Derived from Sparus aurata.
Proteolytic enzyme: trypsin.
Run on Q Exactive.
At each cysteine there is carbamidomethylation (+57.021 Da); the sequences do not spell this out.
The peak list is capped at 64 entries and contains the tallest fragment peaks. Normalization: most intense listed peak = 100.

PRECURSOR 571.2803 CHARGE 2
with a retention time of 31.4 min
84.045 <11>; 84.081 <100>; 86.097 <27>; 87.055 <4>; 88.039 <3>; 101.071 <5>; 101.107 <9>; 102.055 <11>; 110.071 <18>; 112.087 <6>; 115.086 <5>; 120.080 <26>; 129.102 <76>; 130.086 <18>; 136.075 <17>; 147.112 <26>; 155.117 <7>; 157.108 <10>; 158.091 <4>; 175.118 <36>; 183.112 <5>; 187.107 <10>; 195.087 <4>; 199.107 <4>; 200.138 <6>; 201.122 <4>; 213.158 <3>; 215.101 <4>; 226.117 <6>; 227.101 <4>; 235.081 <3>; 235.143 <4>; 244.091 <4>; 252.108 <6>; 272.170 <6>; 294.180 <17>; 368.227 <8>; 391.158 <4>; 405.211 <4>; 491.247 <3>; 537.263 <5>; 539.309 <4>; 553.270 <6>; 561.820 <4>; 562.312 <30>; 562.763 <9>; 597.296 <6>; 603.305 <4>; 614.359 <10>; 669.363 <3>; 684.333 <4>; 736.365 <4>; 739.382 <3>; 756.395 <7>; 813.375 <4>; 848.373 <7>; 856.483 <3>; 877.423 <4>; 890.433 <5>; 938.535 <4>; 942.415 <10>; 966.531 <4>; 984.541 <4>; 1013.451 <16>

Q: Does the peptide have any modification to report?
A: The answer is no.

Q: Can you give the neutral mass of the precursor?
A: (m/z − 1.00728) × 2 = 1140.546 Da.

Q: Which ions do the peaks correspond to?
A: 147.112 y1 | 294.180 y2 | 537.263 y4 | 684.333 y5 | 813.375 y6 | 942.415 y7 | 1013.451 y8 | 200.138 b2 | 848.373 b7 | 129.102 y1-H2O | 130.086 y1-NH3 | 405.211 y3-H2O | 183.112 b2-NH3 | 101.107 a1 | 562.763 p-NH3²⁺ | 391.158 int. EFN | 84.045 imm(E-H2O) | 84.081 imm(K-NH3) | 87.055 imm(N) | 102.055 imm(E) | 120.080 imm(F)

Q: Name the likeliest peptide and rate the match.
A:
- KAEEFNEFK | 99%

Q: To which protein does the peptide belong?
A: Uncharacterized LOC115581327 (LOC115581327, A0A671UD28), residues 1288 to 1296 (other genes whose proteins hold it: 5).

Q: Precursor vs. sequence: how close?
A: Against the calculated m/z of 571.2798, the error is +0.8 ppm.

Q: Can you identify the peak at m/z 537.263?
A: m/z 537.263 represents y4, namely the last 4 residues (NEFK), charge 1+.

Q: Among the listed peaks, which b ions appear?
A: b2 and b7.